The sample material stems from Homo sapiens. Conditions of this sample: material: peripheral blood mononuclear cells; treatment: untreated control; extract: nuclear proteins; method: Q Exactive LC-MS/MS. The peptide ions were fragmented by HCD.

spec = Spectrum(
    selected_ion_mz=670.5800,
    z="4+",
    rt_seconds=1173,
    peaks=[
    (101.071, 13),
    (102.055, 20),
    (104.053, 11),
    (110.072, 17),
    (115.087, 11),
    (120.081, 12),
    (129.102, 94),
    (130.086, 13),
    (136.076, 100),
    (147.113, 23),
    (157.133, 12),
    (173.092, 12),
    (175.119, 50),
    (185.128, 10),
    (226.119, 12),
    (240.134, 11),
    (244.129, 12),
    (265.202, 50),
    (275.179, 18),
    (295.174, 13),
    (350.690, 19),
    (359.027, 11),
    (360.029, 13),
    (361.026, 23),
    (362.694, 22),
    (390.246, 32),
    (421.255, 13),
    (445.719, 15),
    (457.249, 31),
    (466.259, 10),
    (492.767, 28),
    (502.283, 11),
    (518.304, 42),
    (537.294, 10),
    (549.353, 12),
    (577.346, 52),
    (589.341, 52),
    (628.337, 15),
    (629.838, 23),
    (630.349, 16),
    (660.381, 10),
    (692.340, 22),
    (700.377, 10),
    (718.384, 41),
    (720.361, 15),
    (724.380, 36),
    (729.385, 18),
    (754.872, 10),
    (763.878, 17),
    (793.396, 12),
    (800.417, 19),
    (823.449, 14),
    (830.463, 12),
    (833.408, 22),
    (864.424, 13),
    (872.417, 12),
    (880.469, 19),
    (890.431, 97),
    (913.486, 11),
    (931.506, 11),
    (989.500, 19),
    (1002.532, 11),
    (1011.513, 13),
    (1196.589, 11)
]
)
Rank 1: RHQGVM[+15.9949]VGMGQKDSYVGDEAQSKR (prob. 60%) / RHQGVMVGM[+15.9949]GQKDSYVGDEAQSKR (prob. 30%)
Positional isomers that this scan does not fully resolve.
Labelled peaks, assuming the first:
mz,ion
175.119,y1
390.246,y3
518.304,y4
589.341,y5
295.174,y5++
718.384,y6
240.134,y6+++
833.408,y7
890.431,y8
445.719,y8++
989.500,y9
700.377,y6-H2O
350.690,y6-H2O++
872.417,y8-H2O
244.129,int KD
101.071,imm Q
102.055,imm E
104.053,imm M
110.072,imm H
136.076,imm Y